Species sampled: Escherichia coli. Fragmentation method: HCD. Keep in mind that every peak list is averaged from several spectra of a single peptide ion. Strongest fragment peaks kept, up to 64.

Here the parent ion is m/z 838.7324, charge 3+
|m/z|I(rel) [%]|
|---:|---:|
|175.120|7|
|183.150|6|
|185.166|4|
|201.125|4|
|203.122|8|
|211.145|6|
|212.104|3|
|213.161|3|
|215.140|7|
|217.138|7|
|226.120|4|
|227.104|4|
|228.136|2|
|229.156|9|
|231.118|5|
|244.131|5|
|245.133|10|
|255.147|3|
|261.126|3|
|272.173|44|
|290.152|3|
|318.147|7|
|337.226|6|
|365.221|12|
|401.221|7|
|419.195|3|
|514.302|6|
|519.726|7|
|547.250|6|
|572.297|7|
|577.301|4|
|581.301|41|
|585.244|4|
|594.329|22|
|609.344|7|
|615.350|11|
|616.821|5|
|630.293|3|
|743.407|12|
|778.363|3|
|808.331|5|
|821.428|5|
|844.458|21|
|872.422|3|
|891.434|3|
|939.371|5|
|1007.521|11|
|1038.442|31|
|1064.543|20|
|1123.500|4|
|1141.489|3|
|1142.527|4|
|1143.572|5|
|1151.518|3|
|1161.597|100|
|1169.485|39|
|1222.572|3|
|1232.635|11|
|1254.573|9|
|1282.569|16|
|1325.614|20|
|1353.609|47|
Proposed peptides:
#1 MVFERDMEMLAPGYTQTLEPR - high
Formula: C109H172N28O34S3
Calculated mass: 2513.1753 Da
Matched intensity: 79%
Protein match: LPS-assembly protein LptD (lptD, P31554)
Protein positions: 491-511
Taxon: Escherichia coli
Residues the ladder does not order: M1-V2, F3-D6, M7-E8
Assigned peaks: 1161.597: y10, 1353.609: b11, 272.173: y2, 581.301: y10²⁺, 1169.485: b9, 1038.442: b8, 844.458: y7, 1325.614: a11, 1064.543: y9, 1282.569: b10, 743.407: y6, 615.350: y5, 1232.635: y11, 1007.521: y8, 245.133: internal ML, 1254.573: a10, 203.122: a2, 215.140: internal TL, 175.120: y1, 217.138: internal ML-CO, 318.147: internal PGY, 401.221: y3, 572.297: y10-H2O²⁺, 519.726: b8²⁺, 547.250: internal PGYTQ, 514.302: y4, 231.118: b2, 616.821: y11²⁺, 585.244: b9²⁺, 227.104: internal EP, 226.120: internal APG, 1141.489: a9, 419.195: internal PGYT, 778.363: b6, 255.147: y2-NH3